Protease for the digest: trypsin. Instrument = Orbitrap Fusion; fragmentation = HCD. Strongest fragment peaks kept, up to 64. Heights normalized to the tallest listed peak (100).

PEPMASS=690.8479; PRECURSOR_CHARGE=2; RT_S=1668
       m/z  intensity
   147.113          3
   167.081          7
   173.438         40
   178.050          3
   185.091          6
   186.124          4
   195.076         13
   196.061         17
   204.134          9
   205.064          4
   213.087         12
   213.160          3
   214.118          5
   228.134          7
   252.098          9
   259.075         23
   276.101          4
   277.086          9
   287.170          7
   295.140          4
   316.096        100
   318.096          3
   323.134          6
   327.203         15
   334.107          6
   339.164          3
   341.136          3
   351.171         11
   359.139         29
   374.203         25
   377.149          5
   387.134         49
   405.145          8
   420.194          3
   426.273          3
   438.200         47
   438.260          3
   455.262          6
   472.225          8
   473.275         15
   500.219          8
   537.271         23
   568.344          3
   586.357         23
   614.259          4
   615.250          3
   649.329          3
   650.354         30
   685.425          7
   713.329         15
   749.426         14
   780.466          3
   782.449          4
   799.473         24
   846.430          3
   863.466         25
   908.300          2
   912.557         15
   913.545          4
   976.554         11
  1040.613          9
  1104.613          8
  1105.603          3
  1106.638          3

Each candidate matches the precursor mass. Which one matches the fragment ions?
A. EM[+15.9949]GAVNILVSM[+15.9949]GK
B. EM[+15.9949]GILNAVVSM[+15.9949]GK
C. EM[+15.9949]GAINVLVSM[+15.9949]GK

Pick C, EM[+15.9949]GAINVLVSM[+15.9949]GK. Count of matched b and y ions: 11 for A, 8 for B and 13 for C.

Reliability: 99%
Labelled peaks: 147.113 -> y1+, 186.124 -> y2-H2O+, 204.134 -> y2+, 205.064 -> int(M[+15.9949]G), 213.087 -> b2-CH4SO+, 213.160 -> int(VL), 214.118 -> int(NV), 228.134 -> int(IN), 259.075 -> b2-H2O+, 276.101 -> int(M[+15.9949]GA), 277.086 -> b2+, 287.170 -> y3-CH4SO+, 316.096 -> b3-H2O+, 327.203 -> int(INV), 334.107 -> b3+, 351.171 -> y3+, 374.203 -> y4-CH4SO+, 377.149 -> a4+, 387.134 -> b4-H2O+, 405.145 -> b4+, 420.194 -> y4-H2O+, 426.273 -> int(NVLV), 438.200 -> y4+, 473.275 -> y5-CH4SO+, 500.219 -> b5-H2O+, 537.271 -> y5+, 586.357 -> y6-CH4SO+, 614.259 -> b6-H2O+, 615.250 -> b6-NH3+, 650.354 -> y6+, 685.425 -> y7-CH4SO+, 713.329 -> b7-H2O+, 749.426 -> y7+, 799.473 -> y8-CH4SO+, 863.466 -> y8+, 912.557 -> y9-CH4SO+, 976.554 -> y9+, 1040.613 -> y11-CH4SO+, 1104.613 -> y11+